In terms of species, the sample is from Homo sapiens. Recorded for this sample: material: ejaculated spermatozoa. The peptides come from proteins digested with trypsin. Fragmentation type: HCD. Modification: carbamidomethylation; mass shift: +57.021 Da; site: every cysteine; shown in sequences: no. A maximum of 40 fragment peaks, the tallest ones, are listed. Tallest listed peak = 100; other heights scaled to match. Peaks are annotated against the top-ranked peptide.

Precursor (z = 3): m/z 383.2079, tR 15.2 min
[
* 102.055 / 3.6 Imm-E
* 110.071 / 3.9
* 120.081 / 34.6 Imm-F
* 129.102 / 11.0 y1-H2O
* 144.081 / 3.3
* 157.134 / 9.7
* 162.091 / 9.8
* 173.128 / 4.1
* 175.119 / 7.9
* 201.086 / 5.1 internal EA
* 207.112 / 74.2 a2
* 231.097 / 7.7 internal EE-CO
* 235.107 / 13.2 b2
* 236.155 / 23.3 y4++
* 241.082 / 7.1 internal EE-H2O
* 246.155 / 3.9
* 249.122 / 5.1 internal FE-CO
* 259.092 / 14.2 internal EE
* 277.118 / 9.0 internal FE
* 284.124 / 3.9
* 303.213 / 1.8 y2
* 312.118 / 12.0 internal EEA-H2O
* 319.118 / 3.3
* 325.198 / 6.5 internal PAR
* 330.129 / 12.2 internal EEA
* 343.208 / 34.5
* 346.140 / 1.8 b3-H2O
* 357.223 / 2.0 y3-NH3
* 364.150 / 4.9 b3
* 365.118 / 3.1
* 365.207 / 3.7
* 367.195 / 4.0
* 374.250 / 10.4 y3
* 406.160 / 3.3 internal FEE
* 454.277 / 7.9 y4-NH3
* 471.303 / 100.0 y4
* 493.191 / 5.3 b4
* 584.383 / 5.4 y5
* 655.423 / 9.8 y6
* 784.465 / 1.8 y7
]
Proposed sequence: SFEEAIPARK
P(correct): 0.99
Competing matches: none in contention
Mods: none
Explained intensity: 81%
Backbone bonds with an ion: 7 of 9
Source protein: Dynein axonemal heavy chain 8 (DNAH8, Q96JB1)
Organism: Homo sapiens
Observed mass: 1146.602 Da